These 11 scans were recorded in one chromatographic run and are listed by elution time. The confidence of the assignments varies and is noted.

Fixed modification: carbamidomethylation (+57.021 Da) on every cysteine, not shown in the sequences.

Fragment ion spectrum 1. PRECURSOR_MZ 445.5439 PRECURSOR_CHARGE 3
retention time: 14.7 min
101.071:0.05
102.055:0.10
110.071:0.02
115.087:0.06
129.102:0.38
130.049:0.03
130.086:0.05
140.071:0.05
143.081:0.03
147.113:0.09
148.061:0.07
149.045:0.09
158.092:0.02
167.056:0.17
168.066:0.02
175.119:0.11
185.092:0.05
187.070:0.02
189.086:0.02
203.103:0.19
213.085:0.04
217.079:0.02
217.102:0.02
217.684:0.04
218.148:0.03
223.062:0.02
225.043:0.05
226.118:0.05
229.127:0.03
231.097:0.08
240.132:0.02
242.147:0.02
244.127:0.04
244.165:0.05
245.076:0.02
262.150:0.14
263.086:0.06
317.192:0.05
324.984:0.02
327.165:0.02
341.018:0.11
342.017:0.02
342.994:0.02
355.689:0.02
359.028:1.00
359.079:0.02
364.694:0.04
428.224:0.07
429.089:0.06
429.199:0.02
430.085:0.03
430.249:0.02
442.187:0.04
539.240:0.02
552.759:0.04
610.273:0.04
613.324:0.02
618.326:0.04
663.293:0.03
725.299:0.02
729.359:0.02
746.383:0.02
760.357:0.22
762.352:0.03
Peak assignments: 101.071: imm. Q, 102.055: imm. E, 158.092: y1-17, 175.119: y1, 203.103: a2, 213.085: b2-18, 231.097: b2, 262.150: y2, 552.759: y10^2, 760.357: y7
Best match: TETDKPSAQDSR
Match probability: 75%

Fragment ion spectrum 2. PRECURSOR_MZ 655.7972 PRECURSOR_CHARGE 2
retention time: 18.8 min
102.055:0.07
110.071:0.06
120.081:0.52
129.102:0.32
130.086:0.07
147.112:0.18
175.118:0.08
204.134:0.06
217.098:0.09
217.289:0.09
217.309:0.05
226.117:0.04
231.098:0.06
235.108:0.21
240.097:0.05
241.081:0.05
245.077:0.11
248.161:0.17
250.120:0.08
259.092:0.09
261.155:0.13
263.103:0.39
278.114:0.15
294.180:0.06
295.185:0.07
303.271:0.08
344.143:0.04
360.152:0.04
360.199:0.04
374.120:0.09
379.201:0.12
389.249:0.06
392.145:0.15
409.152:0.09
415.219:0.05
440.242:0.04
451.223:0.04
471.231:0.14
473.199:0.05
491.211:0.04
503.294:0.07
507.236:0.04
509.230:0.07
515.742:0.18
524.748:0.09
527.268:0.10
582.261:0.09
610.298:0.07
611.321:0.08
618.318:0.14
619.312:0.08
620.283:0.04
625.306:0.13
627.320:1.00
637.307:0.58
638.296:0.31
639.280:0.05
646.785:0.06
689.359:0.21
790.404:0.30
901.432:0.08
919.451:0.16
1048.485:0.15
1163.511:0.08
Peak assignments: 102.055: imm. E, 120.081: imm. F, 129.102: y1-18, 130.086: y1-17, 147.112: y1, 204.134: y2, 231.098: int ET, 235.108: a2, 241.081: int EE-18, 245.077: int DE, 259.092: int EE, 261.155: y3, 263.103: b2, 374.120: int DEE, 389.249: y4, 392.145: b3, 451.223: y9-18^2, 503.294: y5, 515.742: y10-18^2, 524.748: y10^2, 582.261: y11^2, 618.318: y6, 646.785: precursor-18^2, 689.359: y7, 790.404: y8, 901.432: y9-18, 919.451: y9, 1048.485: y10, 1163.511: y11
Best match: FDEETAN[Deamidated]NKGGK
Match probability: 90%
Also possible: FDEETANN[Deamidated]KGGK, probability 5%

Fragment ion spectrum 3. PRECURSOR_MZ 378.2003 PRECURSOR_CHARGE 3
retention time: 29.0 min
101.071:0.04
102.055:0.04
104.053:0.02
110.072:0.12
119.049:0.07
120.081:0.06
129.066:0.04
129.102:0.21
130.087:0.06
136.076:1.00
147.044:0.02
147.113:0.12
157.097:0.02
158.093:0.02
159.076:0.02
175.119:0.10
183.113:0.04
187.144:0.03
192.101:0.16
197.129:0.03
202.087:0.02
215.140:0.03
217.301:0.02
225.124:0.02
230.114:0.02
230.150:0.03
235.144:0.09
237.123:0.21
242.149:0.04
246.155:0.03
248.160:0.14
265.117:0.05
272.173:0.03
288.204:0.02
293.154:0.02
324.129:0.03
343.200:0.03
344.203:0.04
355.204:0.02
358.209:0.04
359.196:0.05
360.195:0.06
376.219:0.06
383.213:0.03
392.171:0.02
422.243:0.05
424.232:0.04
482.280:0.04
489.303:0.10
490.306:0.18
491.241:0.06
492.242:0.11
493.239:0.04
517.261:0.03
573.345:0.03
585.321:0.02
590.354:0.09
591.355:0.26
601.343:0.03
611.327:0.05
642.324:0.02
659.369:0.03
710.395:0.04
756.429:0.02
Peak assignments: 102.055: imm. E, 110.072: imm. H, 129.102: a2, 157.097: b2, 158.093: y1-17, 175.119: y1, 246.155: y2, 383.213: y3, 424.232: y7^2, 482.280: y4, 517.261: y9^2, 611.327: y5, 710.395: y6
Best match: VGEHVEVHAR
Match probability: 99%

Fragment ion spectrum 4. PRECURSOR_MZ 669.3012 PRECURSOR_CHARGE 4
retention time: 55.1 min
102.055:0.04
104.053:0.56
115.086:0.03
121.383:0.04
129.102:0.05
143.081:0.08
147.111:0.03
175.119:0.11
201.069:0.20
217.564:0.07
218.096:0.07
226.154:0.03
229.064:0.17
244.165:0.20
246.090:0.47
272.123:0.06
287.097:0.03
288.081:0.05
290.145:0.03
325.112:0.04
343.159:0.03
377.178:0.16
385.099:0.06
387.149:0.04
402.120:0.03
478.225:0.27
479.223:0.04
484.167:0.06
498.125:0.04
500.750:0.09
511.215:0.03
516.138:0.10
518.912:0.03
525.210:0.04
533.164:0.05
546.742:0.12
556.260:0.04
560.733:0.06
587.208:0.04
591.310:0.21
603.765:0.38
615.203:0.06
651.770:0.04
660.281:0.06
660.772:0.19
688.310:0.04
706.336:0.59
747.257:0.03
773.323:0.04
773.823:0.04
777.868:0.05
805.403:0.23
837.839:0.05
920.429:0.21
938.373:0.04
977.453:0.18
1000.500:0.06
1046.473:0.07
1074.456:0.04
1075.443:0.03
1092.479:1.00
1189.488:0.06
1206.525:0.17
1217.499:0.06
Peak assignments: 102.055: imm. E, 115.086: a2, 129.102: y1-18, 143.081: b2, 147.111: y1, 226.154: y2-18, 244.165: y2, 272.123: b3, 343.159: b4, 377.178: y10^3, 500.750: y9^2, 518.912: y15^3, 556.260: y10-18^2, 688.310: y6, 777.868: y15^2, 1000.500: y9, 1217.499: b14
Best match: AAEAAAAPAESAAPAAGEEPSKEEGEPK and a calcium ion in place of two protons (+37.947 Da), position not fixed by the fragments
Match probability: 40%

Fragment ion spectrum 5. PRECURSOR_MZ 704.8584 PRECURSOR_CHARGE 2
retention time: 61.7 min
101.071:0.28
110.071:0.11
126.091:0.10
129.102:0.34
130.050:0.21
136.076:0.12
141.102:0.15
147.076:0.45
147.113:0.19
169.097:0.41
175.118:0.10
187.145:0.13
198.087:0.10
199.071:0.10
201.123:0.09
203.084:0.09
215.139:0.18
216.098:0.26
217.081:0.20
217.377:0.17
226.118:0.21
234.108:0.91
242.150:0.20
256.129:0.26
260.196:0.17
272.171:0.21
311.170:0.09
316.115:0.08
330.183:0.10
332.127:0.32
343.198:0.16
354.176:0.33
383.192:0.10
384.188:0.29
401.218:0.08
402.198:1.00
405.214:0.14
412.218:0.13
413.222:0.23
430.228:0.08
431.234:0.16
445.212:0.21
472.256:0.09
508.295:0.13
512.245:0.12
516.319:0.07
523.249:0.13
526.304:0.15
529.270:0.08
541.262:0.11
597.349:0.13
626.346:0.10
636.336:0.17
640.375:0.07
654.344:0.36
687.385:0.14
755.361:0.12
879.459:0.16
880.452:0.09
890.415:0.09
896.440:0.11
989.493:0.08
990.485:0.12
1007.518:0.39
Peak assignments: 101.071: imm. Q, 130.050: y1-17, 147.076: y1, 216.098: y2-18, 217.081: y2-17, 234.108: y2, 256.129: int SAP, 354.176: int PQQ, 383.192: int PSPT, 384.188: y4-18, 402.198: y4, 512.245: y5-18, 541.262: int PSPTSA, 626.346: a7, 636.336: b7-18, 654.344: b7, 755.361: y7, 879.459: b9, 989.493: b10-18, 990.485: b10-17, 1007.518: b10
Best match: LPSPTSAPQQPASQ
Match probability: 90%

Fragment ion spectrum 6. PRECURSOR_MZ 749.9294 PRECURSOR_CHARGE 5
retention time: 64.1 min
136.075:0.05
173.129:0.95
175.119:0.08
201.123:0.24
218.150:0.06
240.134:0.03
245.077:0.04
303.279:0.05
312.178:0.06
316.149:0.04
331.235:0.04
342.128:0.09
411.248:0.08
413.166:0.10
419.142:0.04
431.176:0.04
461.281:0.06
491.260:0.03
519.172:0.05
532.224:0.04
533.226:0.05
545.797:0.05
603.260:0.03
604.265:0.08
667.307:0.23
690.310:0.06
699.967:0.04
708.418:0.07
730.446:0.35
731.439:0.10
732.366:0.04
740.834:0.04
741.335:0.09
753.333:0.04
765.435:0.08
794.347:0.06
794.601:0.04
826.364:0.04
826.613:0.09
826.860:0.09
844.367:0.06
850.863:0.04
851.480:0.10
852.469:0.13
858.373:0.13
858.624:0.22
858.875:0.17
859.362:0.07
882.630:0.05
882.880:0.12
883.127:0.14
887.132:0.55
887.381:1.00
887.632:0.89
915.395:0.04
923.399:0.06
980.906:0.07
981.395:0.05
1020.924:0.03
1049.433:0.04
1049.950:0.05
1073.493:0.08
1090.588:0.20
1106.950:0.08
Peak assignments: 173.129: a2, 175.119: y1, 201.123: b2, 316.149: b3, 431.176: int VSEN[Deamidated], 603.260: y11^2, 667.307: y12^2, 690.310: y7, 699.967: y20^3, 753.333: y14^2, 850.863: y16-17^2, 859.362: y16^2, 923.399: y18^2, 980.906: y19^2, 1106.950: y21^2
Best match: SLDGAEFSRPASVSEN[Deamidated]HDAGPDGDKRDEDGESGGQR
Match probability: 75%

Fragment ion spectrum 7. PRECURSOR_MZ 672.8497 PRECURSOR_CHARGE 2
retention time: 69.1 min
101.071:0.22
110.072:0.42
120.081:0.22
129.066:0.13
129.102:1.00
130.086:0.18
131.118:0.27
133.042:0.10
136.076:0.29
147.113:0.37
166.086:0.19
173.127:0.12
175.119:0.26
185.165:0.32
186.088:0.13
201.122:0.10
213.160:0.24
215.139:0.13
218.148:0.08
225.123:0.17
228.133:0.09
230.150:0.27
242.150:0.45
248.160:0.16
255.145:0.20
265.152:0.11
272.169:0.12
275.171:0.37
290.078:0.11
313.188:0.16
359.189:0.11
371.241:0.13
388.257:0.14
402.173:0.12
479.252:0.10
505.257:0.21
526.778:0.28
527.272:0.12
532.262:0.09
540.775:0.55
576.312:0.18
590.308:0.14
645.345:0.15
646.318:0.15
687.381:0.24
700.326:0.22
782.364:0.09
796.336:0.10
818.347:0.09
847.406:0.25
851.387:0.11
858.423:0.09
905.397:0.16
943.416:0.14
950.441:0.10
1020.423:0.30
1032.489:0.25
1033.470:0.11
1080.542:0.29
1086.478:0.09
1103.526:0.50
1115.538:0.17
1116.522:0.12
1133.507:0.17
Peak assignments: 101.071: imm. Q, 110.072: imm. H, 120.081: imm. F, 166.086: y1, 186.088: int GGA, 228.133: int LGG, 230.150: b2, 265.152: y2, 359.189: b3, 505.257: b10^2, 532.262: b11-17^2, 540.775: b11^2, 590.308: b12^2, 782.364: b7, 1080.542: b11, 1115.538: y11
Best match: TKEQASHLGGAVF
Match probability: 99%

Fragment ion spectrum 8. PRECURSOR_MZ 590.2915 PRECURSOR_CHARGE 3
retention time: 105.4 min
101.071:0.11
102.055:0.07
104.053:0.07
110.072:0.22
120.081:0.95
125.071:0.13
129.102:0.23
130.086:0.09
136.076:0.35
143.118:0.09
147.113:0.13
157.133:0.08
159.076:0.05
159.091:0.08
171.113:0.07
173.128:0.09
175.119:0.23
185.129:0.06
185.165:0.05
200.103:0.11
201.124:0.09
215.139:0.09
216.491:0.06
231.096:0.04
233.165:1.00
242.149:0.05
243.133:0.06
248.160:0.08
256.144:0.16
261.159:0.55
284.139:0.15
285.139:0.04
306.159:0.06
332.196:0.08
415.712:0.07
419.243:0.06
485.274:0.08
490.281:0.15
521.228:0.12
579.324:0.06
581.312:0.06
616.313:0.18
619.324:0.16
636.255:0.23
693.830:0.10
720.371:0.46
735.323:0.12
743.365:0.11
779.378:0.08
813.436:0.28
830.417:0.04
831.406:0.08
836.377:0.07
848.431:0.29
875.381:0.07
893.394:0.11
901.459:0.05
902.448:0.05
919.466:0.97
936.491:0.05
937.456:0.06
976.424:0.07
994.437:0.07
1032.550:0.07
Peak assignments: 110.072: imm. H, 120.081: imm. F, 136.076: imm. Y, 159.091: imm. W, 175.119: y1, 242.149: int LAG, 256.144: a2, 284.139: b2, 579.324: y5, 693.830: y12^2, 743.365: y13^2, 813.436: y7
Best match: PWVSDFSHPHYLAGR
Match probability: 60%

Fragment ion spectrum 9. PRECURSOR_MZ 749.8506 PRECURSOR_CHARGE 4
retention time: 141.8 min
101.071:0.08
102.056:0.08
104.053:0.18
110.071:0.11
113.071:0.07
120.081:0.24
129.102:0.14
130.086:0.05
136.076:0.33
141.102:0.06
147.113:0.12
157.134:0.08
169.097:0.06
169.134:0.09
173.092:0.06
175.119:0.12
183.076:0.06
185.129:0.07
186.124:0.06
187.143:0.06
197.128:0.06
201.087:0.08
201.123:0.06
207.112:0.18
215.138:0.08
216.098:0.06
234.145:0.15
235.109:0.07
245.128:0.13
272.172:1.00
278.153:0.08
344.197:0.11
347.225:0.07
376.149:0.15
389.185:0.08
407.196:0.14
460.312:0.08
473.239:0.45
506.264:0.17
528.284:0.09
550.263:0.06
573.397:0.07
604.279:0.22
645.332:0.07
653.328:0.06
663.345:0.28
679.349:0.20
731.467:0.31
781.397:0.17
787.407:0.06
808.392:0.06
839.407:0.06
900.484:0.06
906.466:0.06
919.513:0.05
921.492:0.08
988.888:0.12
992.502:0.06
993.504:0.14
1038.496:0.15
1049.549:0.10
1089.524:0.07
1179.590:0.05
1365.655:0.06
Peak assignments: 101.071: imm. Q, 102.056: imm. E, 110.071: imm. H, 120.081: imm. F, 129.102: y1-18, 130.086: y1-17, 136.076: imm. Y, 147.113: y1, 201.123: y2-17, 781.397: y15^2, 906.466: y8, 993.504: y9, 1179.590: y11, 1365.655: y13
Best match: N[Deamidated]GNELSDFQTNVDPVGESVSYSIHSTAK
Match probability: 35%
Also possible: NGN[Deamidated]ELSDFQTNVDPVGESVSYSIHSTAK, probability 5%; NGNELSDFQTN[Deamidated]VDPVGESVSYSIHSTAK, probability 5%

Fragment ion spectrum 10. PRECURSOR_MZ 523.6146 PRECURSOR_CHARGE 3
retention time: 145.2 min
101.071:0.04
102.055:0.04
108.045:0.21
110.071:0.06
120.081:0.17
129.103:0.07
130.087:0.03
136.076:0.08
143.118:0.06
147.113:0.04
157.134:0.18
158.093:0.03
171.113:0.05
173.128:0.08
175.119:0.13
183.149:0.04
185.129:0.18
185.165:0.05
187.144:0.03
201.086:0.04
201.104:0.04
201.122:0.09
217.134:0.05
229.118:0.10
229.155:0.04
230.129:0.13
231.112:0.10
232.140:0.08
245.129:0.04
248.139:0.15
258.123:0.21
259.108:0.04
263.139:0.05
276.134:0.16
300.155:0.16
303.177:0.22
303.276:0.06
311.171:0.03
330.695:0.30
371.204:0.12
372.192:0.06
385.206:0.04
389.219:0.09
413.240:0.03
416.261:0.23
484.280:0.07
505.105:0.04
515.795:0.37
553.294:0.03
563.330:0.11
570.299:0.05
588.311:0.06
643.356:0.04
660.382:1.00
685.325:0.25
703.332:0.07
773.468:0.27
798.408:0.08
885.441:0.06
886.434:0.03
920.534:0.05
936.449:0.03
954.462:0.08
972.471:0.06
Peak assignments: 102.055: imm. E, 157.134: a2, 158.093: y1-17, 175.119: y1, 185.129: b2, 232.140: y2, 300.155: int AVE, 303.177: y3, 413.240: b4, 416.261: y4, 484.280: b5, 570.299: y6-18, 588.311: y6, 685.325: y7, 798.408: y8, 885.441: y9, 954.462: y10-18, 972.471: y10
Best match: LAVEALSSLD[Dehydrated]GDLAGR
Match probability: 70%
Also possible: LAVEALSSLDGD[Dehydrated]LAGR, probability 20%

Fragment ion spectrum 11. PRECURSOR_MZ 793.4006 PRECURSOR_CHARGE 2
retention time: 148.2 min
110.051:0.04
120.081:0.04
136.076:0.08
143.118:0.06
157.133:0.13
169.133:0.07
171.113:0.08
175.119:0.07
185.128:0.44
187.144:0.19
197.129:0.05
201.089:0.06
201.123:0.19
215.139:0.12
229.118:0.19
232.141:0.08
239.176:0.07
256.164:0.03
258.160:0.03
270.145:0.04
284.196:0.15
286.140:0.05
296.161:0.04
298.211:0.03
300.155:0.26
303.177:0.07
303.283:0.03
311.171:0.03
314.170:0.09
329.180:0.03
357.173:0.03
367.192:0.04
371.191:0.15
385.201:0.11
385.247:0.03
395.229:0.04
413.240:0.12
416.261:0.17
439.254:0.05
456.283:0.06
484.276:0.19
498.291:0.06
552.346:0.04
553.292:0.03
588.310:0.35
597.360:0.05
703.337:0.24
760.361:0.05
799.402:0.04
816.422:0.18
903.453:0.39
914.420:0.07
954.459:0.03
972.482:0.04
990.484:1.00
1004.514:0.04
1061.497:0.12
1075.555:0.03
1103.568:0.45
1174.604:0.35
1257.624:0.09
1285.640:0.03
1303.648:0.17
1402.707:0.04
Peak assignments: 120.081: imm. F, 187.144: a2, 197.129: b2-18, 215.139: b2, 311.171: b3-18, 329.180: b3, 395.229: y3, 799.402: y6, 914.420: y7, 1061.497: y8, 1257.624: y10
Best match: TLNPVFN[Deamidated]EQFTFK
Match probability: 75%

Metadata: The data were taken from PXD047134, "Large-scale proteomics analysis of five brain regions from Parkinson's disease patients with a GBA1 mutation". This sample is of Homo sapiens origin. Sample conditions: material: brain tissue; clinical group: idiopathic Parkinson's disease. Proteins were digested with trypsin. MS2 spectra: HCD, acquired on Q Exactive HF.